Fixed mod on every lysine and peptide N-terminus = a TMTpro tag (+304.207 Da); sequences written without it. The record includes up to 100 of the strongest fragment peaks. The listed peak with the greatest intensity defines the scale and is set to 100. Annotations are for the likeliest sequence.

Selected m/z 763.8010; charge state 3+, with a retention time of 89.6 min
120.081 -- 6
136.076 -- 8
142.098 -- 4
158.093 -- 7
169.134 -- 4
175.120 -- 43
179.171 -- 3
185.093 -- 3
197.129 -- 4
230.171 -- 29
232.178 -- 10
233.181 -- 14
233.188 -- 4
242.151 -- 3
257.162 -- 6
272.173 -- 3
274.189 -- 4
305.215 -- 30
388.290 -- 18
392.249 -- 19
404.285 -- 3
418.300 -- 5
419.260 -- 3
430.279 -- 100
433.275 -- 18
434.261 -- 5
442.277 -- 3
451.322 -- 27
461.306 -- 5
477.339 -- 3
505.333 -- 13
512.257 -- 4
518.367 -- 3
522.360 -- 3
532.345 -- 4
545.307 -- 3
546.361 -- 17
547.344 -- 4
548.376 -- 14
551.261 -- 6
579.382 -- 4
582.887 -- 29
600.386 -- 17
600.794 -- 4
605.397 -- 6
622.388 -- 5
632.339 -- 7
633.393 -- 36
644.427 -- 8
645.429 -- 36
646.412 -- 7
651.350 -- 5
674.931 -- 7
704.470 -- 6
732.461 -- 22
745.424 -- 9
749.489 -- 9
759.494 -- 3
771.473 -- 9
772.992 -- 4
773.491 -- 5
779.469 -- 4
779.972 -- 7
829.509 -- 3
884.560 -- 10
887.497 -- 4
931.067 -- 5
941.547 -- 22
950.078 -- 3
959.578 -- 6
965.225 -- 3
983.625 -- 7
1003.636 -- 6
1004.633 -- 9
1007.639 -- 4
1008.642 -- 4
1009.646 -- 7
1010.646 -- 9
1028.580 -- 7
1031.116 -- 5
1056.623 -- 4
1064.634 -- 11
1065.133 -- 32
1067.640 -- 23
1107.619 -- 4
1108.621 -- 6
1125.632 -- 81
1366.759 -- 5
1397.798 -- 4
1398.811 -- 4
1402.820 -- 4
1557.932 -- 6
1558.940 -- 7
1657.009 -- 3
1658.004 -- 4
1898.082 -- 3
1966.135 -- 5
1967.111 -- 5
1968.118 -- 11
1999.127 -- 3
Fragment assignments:
y1 175.12
y2 274.19
y4 430.28
y5 545.31
y6 632.34
y7 745.42
y9 941.55
y10 1028.58
y11 1125.63
y12 1557.93
y12++ 779.47
y13 1657.01
b1 392.25
b2 505.33
b3 633.39
b4 732.46
b5++ 582.89
b7++ 674.93
b9++ 772.99
y1-NH3 158.09
y2-NH3 257.16
y11-H2O 1107.62
a2 477.34
a3 605.40
a4 704.47
PV-CO internal 169.13
PS internal 185.09
PV internal 197.13
LQ internal 242.15
whole tag 305.22
b9++ isotope 773.49
y12++ isotope 779.97
y12 isotope 1558.94
y13 isotope 1658.00
Best match: SLQVKPSPVLSDGVVR
Match confidence: 99%
Modifications: only the fixed ones | Molecular formula: C90[13C]14H179N23[15N]4O29 | Calculated mass: 2288.3713 Da | Mass error: +4.3 ppm | Share of listed intensity explained: 49% | Bond coverage: 13 of 15 | Observed mass: 2288.381 Da

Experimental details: The sample analysed here came from Mus musculus. Experimental condition: run type: fraction series; material: cerebellum; fraction: 20. The digestion used trypsin. Acquisition details: instrument Orbitrap Exploris 480, fragmentation HCD.